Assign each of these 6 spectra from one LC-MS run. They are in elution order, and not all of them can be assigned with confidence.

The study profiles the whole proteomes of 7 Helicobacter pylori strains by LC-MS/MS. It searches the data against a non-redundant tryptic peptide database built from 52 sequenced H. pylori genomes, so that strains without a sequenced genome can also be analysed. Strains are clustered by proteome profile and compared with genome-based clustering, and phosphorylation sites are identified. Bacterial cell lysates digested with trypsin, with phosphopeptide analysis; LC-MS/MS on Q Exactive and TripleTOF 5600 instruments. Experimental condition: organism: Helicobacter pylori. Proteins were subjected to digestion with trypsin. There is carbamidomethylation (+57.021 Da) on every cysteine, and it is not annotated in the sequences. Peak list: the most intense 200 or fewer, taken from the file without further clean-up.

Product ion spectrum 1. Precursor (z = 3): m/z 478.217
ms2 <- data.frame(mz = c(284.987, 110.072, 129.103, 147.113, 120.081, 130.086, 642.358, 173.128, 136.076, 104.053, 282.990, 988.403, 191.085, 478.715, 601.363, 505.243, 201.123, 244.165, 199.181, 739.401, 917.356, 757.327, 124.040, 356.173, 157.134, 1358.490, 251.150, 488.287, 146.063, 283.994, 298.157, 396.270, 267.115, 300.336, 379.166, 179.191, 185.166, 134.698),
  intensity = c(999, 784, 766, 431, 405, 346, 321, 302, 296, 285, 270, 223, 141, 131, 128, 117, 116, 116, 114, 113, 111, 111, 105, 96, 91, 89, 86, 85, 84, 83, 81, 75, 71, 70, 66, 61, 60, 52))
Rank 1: MSLIACHDTCPK
Assignment confidence: 99%
Modifications: only the fixed ones; Specificity: one end was not made by the enzyme; Residues whose order the peaks leave open: M1-I4, H7-D8, T9-C10
Interpreted peaks:
Imm-M 104.05
Imm-H 110.07
y1-H2O+ 129.10
y1-NH3+ 130.09
y1+ 147.11
a2+ 191.09
y2+ 244.17
y6++ 379.17
y4+ 505.24
y6+ 757.33
y7+ 917.36
y8+ 988.40

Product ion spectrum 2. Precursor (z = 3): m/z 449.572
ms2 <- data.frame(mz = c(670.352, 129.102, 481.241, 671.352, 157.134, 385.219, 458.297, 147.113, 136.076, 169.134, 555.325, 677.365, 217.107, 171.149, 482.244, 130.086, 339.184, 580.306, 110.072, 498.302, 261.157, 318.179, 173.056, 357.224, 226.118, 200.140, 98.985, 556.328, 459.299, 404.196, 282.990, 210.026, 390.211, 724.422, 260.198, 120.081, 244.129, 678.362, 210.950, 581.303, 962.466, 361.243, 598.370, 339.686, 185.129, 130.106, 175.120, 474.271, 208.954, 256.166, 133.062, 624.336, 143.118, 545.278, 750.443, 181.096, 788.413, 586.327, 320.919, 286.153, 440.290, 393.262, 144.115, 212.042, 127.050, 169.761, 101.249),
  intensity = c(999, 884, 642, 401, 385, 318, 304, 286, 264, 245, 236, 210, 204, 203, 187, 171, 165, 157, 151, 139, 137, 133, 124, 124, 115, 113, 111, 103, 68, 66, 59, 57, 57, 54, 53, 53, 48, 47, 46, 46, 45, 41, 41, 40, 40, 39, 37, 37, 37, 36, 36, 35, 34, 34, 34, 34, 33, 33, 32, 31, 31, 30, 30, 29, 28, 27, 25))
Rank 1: REVLGDPVYGNK
Assignment confidence: 99%
Modifications: none; Specificity: one end was not made by the enzyme; Residues whose order the peaks leave open: R1-E2
Interpreted peaks:
y1-H2O+ 129.10
y1-NH3+ 130.09
y1-H2O+ M+1 130.11
Imm-Y 136.08
y1+ 147.11
int(GD) 173.06
y2-NH3+ 244.13
y2+ 261.16
b2+ 286.15
y3+ 318.18
y6++ 339.18
y6++ M+1 339.69
a3+ 357.22
b3+ 385.22
y4+ 481.24
y4+ M+1 482.24
b4+ 498.30
b5+ 555.33
b5+ M+1 556.33
y5+ 580.31
b6+ 670.35
b6+ M+1 671.35
y6+ 677.37

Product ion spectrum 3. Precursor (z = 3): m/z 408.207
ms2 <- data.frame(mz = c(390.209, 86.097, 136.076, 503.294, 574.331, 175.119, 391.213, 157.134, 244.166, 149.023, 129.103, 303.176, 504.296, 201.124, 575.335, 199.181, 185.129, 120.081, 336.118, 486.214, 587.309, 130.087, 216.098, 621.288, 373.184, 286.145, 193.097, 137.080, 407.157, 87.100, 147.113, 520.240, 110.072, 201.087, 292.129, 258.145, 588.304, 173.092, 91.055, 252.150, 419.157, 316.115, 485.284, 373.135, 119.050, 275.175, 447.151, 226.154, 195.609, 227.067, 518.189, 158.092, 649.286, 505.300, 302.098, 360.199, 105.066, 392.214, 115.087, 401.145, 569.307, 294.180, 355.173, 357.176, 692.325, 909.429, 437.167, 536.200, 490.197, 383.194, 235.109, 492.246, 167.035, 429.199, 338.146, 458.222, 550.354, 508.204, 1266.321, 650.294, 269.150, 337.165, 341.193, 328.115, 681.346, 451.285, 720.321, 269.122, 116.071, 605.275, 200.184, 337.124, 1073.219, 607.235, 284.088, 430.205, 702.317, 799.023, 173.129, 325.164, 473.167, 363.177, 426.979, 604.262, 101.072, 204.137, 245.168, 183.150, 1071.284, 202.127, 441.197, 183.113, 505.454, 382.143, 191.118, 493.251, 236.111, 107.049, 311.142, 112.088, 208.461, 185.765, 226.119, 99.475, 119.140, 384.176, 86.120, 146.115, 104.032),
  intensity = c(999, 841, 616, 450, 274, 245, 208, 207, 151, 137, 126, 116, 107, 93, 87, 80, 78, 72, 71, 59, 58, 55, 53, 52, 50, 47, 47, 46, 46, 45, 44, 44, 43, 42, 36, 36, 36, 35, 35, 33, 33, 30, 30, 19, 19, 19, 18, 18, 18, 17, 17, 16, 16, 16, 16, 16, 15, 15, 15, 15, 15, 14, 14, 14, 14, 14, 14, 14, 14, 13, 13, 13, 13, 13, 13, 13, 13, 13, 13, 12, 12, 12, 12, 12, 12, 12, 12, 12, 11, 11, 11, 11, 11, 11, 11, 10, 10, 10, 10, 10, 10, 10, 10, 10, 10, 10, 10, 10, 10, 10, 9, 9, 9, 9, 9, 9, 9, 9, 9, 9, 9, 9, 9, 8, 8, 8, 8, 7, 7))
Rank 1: LAEN[+0.9840]GYAISQR
Assignment confidence: 98%
Modifications: deamidation on N4; Residues whose order the peaks leave open: L1-A2, E3-N4, G5-Y6
Interpreted peaks:
Imm-L/I 86.10
Imm-L/I M+1 87.10
Imm-Q 101.07
Imm-R-NH3 112.09
Imm-Y 136.08
Imm-Y M+1 137.08
a2+ 157.13
y1-NH3+ 158.09
int(AE-CO) 173.09
int(IS-CO) 173.13
y1+ 175.12
int(IS-H2O) 183.11
b2+ 185.13
y3++ 195.61
int(AE) 201.09
int(IS) 201.12
int(IS) M+1 202.13
int(SQ) 216.10
int(YA) 235.11
y4++ 252.15
int(EN[+0.9840]G-H2O) 284.09
int(GYA) 292.13
int(EN[+0.9840]G) 302.10
y2+ 303.18
int(AEN[+0.9840]) 316.12
int(N[+0.9840]GY) 336.12
int(N[+0.9840]GY) M+1 337.12
y6-H2O++ 360.20
int(AEN[+0.9840]G) 373.14
y3-NH3+ 373.18
y3+ 390.21
y3+ M+1 391.21
y3+ M+2 392.21
int(N[+0.9840]GYA) 407.16
b4+ 429.20
y4-H2O+ 485.28
y4+ 503.29
y4+ M+1 504.30
y4+ M+2 505.30
y5+ 574.33
y5+ M+1 575.34
a6+ 621.29
b6+ 649.29
b6+ M+1 650.29
a7+ 692.33
b7+ 720.32

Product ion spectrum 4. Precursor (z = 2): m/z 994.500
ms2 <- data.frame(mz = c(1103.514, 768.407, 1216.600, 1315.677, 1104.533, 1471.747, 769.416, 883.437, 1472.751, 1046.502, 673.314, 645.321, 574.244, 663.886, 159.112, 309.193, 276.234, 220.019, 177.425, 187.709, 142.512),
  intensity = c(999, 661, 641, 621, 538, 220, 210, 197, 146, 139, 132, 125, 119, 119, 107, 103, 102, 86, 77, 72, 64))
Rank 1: SVDSQGVVIGYN[+0.9840]HNQTLR
Assignment confidence: 85%
Not ruled out: something unlisted (prob. 15%)
Modifications: deamidation on N12; Residues whose order the peaks leave open: S1-Q5, H13-R18
Interpreted peaks:
a2+ 159.11
b6+ 574.24
a7+ 645.32
b7+ 673.31
y6+ 768.41
y6+ M+1 769.42
y7+ 883.44
y8+ 1046.50
y9+ 1103.51
y10+ 1216.60
y11+ 1315.68
y13+ 1471.75
y13+ M+1 1472.75

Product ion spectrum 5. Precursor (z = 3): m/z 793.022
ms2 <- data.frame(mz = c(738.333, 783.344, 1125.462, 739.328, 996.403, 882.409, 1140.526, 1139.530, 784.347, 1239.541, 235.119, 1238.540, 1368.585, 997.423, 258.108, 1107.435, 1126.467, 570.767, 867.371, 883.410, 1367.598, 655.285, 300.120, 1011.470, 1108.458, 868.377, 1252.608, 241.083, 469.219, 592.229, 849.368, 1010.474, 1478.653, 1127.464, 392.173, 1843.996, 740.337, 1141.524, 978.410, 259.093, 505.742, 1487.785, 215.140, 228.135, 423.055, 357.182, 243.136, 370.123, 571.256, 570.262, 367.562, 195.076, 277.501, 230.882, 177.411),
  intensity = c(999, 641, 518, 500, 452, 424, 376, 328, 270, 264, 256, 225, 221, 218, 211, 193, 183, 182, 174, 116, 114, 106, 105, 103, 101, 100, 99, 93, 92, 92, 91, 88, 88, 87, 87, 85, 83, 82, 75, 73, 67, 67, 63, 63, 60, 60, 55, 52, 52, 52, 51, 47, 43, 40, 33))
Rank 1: PHAYGEQVQEIEEEPSDYEK
Assignment confidence: 99%
Modifications: none; Residues whose order the peaks leave open: A3-Y4, G5-E6, P15-K20
Interpreted peaks:
int(EI-CO) 215.14
int(QV) 228.14
b2+ 235.12
int(EE-H2O) 241.08
int(EI) 243.14
int(EQ) 258.11
int(EE) 259.09
int(PSD) 300.12
b7++ 392.17
b4+ 469.22
b9++ 505.74
b10++ 570.26
int(PSDYE) 592.23
b6+ 655.29
y6+ 738.33
b7+ 783.34
b7+ M+1 784.35
y7-H2O+ 849.37
y7+ 867.37
y7+ M+1 868.38
b8+ 882.41
b8+ M+1 883.41
y8-H2O+ 978.41
y8+ 996.40
b9+ 1010.47
b9+ M+1 1011.47
y9-H2O+ 1107.44
y9+ 1125.46
y9+ M+1 1126.47
y9+ M+2 1127.46
b10+ 1139.53
y19++ 1140.53
y10+ 1238.54
y10+ M+1 1239.54
b11+ 1252.61
y11+ 1367.60

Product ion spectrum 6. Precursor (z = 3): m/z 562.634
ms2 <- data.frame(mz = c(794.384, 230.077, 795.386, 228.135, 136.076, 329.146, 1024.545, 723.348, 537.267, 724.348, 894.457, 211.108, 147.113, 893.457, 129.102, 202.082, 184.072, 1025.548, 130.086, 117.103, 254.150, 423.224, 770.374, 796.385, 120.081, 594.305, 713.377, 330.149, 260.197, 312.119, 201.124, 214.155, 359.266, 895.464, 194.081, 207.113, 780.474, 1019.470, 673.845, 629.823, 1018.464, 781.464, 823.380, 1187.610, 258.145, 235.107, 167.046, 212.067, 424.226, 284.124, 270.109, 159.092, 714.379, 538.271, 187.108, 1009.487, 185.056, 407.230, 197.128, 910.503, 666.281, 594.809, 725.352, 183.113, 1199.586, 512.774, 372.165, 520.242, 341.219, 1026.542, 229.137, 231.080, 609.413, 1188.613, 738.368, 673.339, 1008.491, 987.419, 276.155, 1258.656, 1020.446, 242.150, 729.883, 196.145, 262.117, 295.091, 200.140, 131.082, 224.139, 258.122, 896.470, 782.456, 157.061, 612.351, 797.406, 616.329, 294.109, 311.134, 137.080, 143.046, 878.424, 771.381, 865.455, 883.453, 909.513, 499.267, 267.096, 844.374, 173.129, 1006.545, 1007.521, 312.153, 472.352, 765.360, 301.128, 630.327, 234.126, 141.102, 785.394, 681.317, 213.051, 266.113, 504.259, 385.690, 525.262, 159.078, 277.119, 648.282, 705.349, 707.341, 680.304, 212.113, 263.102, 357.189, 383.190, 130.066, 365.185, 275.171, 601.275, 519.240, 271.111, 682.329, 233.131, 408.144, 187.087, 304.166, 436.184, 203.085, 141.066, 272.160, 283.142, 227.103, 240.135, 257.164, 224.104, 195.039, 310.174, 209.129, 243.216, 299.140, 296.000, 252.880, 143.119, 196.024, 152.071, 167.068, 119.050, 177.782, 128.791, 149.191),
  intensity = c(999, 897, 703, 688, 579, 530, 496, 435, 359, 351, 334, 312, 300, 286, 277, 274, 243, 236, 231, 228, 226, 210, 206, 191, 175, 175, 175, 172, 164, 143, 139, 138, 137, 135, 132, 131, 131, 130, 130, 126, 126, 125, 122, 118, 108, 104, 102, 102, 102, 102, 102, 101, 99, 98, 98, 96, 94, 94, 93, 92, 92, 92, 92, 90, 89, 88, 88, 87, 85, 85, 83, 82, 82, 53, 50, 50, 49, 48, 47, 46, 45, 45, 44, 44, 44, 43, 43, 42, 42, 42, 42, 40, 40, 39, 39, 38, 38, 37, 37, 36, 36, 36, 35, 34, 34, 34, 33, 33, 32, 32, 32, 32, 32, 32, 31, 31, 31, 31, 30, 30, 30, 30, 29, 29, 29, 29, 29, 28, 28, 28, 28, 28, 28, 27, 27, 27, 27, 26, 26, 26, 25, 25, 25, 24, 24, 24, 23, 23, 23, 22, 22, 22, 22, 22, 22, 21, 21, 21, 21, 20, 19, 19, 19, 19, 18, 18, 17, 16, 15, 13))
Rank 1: VQLSAYNEGN[+0.9840]HIVIK
Assignment confidence: 65%
Not ruled out: VQLSAYN[+0.9840]EGNHIVIK (prob. 30%)
Too few site-determining ions to place the modification firmly.
Interpreted peaks, assuming the first:
y1-H2O+ 129.10
y1-NH3+ 130.09
Imm-Y 136.08
Imm-Y M+1 137.08
y1+ 147.11
a2+ 200.14
b2-NH3+ 211.11
b2-NH3+ M+1 212.11
b2+ 228.14
b2+ M+1 229.14
int(LSA-H2O) 254.15
y2+ 260.20
int(LSA) 272.16
b3+ 341.22
y3+ 359.27
int(SAYN) 436.18
y4+ 472.35
y9-NH3++ 504.26
y9++ 512.77
y10++ 594.31
y10++ M+1 594.81
y5+ 609.41
y11++ 629.82
y11++ M+1 630.33
y12++ 673.34
y13++ 729.88
y7+ 781.46
y14-NH3++ 785.39
y8+ 910.50
y9-H2O+ 1006.55
y9-NH3+ 1007.52
y9+ 1024.55
y9+ M+1 1025.55
y10+ 1187.61
y10+ M+1 1188.61
y11+ 1258.66